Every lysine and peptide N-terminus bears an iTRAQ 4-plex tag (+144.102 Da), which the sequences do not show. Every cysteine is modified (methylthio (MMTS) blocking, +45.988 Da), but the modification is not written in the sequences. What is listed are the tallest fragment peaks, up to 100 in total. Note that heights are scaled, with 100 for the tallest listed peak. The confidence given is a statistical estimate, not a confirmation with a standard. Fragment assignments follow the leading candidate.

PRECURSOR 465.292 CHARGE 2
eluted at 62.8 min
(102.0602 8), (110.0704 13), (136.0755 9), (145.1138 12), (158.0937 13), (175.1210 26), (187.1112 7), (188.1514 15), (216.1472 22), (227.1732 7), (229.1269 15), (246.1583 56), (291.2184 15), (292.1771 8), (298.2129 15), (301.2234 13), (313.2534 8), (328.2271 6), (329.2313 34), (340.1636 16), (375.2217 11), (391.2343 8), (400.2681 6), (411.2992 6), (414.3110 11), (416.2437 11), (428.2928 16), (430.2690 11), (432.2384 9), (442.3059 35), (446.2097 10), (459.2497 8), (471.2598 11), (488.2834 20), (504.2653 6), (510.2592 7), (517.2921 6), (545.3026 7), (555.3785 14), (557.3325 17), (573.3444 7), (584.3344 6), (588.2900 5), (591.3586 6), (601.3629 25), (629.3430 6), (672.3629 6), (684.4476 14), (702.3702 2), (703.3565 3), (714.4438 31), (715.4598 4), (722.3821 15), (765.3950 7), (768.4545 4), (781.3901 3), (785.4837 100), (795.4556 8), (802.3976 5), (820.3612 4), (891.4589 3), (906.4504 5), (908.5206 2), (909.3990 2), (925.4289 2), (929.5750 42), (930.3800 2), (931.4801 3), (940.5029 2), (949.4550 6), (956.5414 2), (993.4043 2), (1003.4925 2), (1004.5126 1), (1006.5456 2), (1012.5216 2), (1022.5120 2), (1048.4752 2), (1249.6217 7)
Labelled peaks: 246.1583 = y2, 442.3059 = b3, 329.2313 = b2, 714.4438 = y6, 175.1210 = y1, 601.3629 = y5, 216.1472 = b1, 488.2834 = y4, 229.1269 = y2-NH3, 188.1514 = a1, 684.4476 = b5, 158.0937 = y1-NH3, 471.2598 = y4-NH3, 292.1771 = y5-H2O 2+, 584.3344 = y5-NH3
Proposed peptides: {"ALILEAR": "probable"}
Molecular formula: C39[13C]3H76N11[15N]O11
Share of listed intensity explained: 37%
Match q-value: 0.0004
Measured neutral mass: 928.569 Da

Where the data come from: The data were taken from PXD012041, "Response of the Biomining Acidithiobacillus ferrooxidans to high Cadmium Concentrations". The material is from Acidithiobacillus ferrooxidans ATCC 53993. Conditions of this sample: strain: ATCC 53993; material: cells; itraq mix: control (114), adapted to 100 mM CdSO4 (115), 60 min shock in 75 mM CdSO4 (116). Digestion of the proteins employed trypsin. For these measurements the instrument was TripleTOF 5600.